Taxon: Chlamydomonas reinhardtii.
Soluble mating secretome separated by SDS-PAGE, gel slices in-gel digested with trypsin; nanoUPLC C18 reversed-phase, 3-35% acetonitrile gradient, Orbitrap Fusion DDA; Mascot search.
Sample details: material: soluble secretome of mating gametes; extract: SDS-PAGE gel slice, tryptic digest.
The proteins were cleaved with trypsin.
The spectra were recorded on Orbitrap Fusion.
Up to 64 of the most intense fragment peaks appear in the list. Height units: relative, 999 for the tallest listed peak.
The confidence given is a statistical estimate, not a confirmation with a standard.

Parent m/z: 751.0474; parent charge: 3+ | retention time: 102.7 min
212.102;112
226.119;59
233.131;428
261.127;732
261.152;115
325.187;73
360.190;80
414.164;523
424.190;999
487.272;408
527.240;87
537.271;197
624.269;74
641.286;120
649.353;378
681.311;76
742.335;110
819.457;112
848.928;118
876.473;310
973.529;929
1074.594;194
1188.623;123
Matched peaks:
m/z 261.152: y(2) +NK
m/z 649.353: y(6)
m/z 819.457: y(8) +GI
m/z 876.473: y(9) +G
m/z 973.529: y(10) +P
m/z 487.272: y(10)++
m/z 1074.594: y(11) +T
m/z 1188.623: y(12) +N
m/z 261.127: b(2) +M(ox)L
m/z 424.190: b(3) +Y
m/z 537.271: b(4) +I
m/z 848.928: y(17)-H2O++
m/z 360.190: b(3)-CH4SO
m/z 233.131: a(2)
m/z 212.102: PGG internal
m/z 325.187: PGGI internal
m/z 414.164: PSND internal
m/z 641.286: PSNDLN internal
Proposed sequence: M(ox)LYIPSNDLNTPGGISSTLNK
P(correct): 99%
Next best: none found
Modified residues: oxidation on M1
Mass error: +0.1 ppm
Explained intensity: 94%
Backbone bonds with an ion: 10 of 20
Source protein: Uncharacterized protein (CHLRE_07g321400v5, A0A2K3DJ22)
Protein's organism: Chlamydomonas reinhardtii
Neutral mass: 2250.120 Da